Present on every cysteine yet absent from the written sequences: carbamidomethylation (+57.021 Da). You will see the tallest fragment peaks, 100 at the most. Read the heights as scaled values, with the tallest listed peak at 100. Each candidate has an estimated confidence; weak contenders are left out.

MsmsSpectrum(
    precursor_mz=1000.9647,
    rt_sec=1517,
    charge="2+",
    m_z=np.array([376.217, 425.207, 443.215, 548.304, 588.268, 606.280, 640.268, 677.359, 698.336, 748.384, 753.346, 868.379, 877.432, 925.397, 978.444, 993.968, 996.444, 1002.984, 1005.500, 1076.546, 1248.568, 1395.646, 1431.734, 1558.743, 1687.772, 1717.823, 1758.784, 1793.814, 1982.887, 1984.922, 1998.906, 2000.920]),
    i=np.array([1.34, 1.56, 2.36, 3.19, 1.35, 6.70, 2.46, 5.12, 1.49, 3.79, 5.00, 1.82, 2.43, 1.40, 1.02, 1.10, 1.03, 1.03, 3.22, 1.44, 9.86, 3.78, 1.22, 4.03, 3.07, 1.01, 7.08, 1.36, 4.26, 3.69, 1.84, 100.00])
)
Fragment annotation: y(3) 376.217; y(5) 548.304; y(6) 677.359; y(7) 748.384; y(8) 877.432; y(9) 1005.500; y(10) 1076.546; y(12) 1248.568; y(13) 1395.646; y(13) 2+ 698.336; y(15) 1687.772; y(16) 1758.784; b(4) 443.215; b(5) 606.280; b(6) 753.346; b(7) 868.379; b(8) 925.397; b(9) 996.444; b(4)-H2O 425.207; b(5)-H2O 588.268; b(9)-H2O 978.444; precursor 2000.920
Peptide call: EIAEYFN[Deamidated]GAQEAETATQK [0.99]
Formula: C86H129N21O34
Error: +6.9 ppm
Explained intensity: 88%
Backbone bonds with an ion: 13 of 17
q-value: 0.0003
Neutral mass: 1999.915 Da

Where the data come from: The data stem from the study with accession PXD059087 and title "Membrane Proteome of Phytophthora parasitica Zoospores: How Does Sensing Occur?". The sample was taken from Phytophthora nicotianae. Sample conditions: material: zoospore flagella membrane fraction; time: zoospore stage; medium: V8 liquid medium, then 2% water agar for 7 days, zoospores released in water; extract: membrane-enriched (Mem-PER), SDS-PAGE gel band in-gel tryptic digest. The enzyme used for digestion was trypsin. Measured on timsTOF Pro.